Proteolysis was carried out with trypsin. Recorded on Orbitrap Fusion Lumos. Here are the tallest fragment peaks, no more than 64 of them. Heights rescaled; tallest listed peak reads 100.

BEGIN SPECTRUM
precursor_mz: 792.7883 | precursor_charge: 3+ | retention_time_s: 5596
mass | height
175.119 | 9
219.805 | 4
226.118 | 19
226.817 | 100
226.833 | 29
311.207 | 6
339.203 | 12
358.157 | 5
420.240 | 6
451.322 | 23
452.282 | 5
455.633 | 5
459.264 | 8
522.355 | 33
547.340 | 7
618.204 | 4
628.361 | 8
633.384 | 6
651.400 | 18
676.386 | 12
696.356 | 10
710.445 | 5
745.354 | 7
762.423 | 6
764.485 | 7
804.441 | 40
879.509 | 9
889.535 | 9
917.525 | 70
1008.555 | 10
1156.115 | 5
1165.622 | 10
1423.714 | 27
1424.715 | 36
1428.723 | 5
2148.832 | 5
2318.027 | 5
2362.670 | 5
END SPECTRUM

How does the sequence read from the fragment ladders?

Given a precursor m/z of 792.7883 and a charge of 3+, the neutral mass equals 2375.343 Da.

Stepping through the y ions from the C-terminus, beginning from water plus a proton (19.018):
y1 451.322: +432.304 = K(+304.21)
y2 522.355: +71.033 = A
y3 651.400: +129.045 = E
y4 764.485: +113.085 = L/I
y5 879.509: +115.024 = D
y6 1008.555: +129.046 = E
Delta mass, final y ion to intact peptide (MH+): 1367.80 = an unassigned stretch

The b ions, taken from the N-terminus, build up from a proton (1.007):
b2 547.340: +546.333 = possibly E + L/I, after taking off the terminal +304.21 (order not shown)
b3 676.386: +129.046 = E
b4 804.441: +128.055 = Q
b5 917.525: +113.084 = L/I

Across the two ladders, b 917.525 to the complement of y 1008.555: 451.28 = an unassigned stretch

Combined: <546.333>EQL<451.28>EDLEAK[TMTpro]. These steps give only the mass of each gap. L is written for L/I.

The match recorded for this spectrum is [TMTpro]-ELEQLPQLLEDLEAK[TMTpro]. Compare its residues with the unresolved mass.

The gap of 546.333 is [TMTpro]-EL, calculated 546.334.
The gap of 451.28 is PQLL, calculated 451.279.
The whole peptide comes to 2375.344 Da, against 2375.343 measured.

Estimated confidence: very high
Labelled peaks: 339.203 is internal QLP, 451.322 is y1, 522.355 is y2, 547.340 is b2, 633.384 is y3-H2O, 651.400 is y3, 676.386 is b3, 696.356 is internal PQLLED, 764.485 is y4, 804.441 is b4, 879.509 is y5, 889.535 is a5, 917.525 is b5, 1008.555 is y6